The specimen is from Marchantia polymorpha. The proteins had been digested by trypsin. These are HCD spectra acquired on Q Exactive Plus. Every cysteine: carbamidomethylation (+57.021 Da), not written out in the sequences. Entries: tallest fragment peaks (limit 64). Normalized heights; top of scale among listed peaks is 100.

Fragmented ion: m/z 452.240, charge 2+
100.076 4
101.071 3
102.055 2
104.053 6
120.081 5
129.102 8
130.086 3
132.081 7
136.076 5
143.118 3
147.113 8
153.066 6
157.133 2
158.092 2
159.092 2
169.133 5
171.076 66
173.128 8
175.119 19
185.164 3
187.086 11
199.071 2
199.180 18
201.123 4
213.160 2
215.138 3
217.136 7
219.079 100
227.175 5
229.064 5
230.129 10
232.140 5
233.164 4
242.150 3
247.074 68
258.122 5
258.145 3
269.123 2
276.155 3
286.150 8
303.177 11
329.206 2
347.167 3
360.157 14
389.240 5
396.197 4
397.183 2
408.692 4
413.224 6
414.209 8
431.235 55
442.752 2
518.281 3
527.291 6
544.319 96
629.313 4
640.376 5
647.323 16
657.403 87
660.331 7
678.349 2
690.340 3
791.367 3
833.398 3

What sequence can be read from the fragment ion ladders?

Converting the precursor at m/z 452.240 (2+) to neutral mass gives 902.465 Da.

We read the y series from the C-terminus, starting from water plus a proton (19.018):
y1 175.119: +156.101 = R
y2 303.177: +128.058 = Q
y3 431.235: +128.058 = Q
y4 544.319: +113.084 = L/I
y5 657.403: +113.084 = L/I
The whole peptide (MH+) lies 246.07 above the last y ion, matching a mass that would fit D + M

With a proton (1.007) as the starting point, the b ladder from the N-terminus reads:
b2 247.074: +246.067 = a mass that would fit D + M
b3 360.157: +113.083 = L/I

From these steps alone: [gap 246.067]LLQQR. L is written for L/I.

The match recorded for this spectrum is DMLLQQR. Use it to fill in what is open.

DM weighs 246.067, for the gap of 246.067.
Whole peptide: calculated 902.464 Da, measured 902.465.

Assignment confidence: 99%
Fragment assignments:
219.08: a2
544.32: y4
657.40: y5
247.07: b2
431.24: y3
175.12: y1
199.18: int. LL-CO
360.16: b3
303.18: y2
414.21: y3-NH3
286.15: y2-NH3
413.22: y3-H2O
104.05: M immonium
527.29: y4-NH3
227.18: int. LL
229.06: b2-H2O
640.38: y5-NH3
101.07: Q immonium
242.15: int. LQ
158.09: y1-NH3
329.21: y5++
Likely interfering peptide: AWEELEK, charge 2, m/z 452.72; its peaks: y1 147.11, b2 258.12, y2 276.16, y3 389.24, y4 518.28, y5 647.32, y6 833.40